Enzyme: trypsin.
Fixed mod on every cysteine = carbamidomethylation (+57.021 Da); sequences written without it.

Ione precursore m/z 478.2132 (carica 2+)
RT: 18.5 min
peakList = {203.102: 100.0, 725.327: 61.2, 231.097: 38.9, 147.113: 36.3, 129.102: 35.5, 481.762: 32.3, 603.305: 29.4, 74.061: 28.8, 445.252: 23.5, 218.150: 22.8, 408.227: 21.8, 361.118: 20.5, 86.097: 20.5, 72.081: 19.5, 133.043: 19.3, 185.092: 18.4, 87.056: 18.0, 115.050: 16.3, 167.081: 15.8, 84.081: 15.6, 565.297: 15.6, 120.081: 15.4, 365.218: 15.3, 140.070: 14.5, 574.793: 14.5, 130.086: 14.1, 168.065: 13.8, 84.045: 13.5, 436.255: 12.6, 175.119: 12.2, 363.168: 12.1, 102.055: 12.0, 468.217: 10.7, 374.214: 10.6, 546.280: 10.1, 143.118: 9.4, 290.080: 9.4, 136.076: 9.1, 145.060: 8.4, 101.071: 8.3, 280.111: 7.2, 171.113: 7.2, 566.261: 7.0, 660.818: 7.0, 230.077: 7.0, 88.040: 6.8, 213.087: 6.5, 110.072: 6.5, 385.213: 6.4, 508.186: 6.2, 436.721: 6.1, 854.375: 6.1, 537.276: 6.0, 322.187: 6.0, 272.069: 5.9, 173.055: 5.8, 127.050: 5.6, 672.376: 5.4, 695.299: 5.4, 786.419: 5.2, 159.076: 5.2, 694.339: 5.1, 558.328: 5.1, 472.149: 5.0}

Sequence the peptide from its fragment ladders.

The 2+ precursor ion, m/z 478.2132, has neutral mass 954.412 Da.

y ions read from the C-terminal end; the starting point is water plus a proton (19.018):
y1 147.113: +128.095 = K
y2 218.150: +71.037 = A
y3 365.218: +147.068 = F
y4 436.255: +71.037 = A
y5 565.297: +129.042 = E
y6 725.327: +160.030 = C(+57.02)
y7 854.375: +129.048 = E
Last y -> MH+ (whole peptide): 101.04 = T

Spectrum assigned to TECEAFAK (calc. 954.412 Da).

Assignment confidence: 99%
Labelled peaks: 74.061 = a1; 84.045 = imm E-H2O; 84.081 = imm K-NH3; 102.055 = imm E; 120.081 = imm F; 129.102 = y1-H2O; 130.086 = y1-NH3; 133.043 = imm C(cam); 147.113 = y1; 203.102 = a2; 213.087 = b2-H2O; 218.150 = y2; 231.097 = b2; 361.118 = int CEA; 363.168 = y6++; 365.218 = y3; 436.255 = y4; 508.186 = int CEAF; 565.297 = y5; 725.327 = y6; 854.375 = y7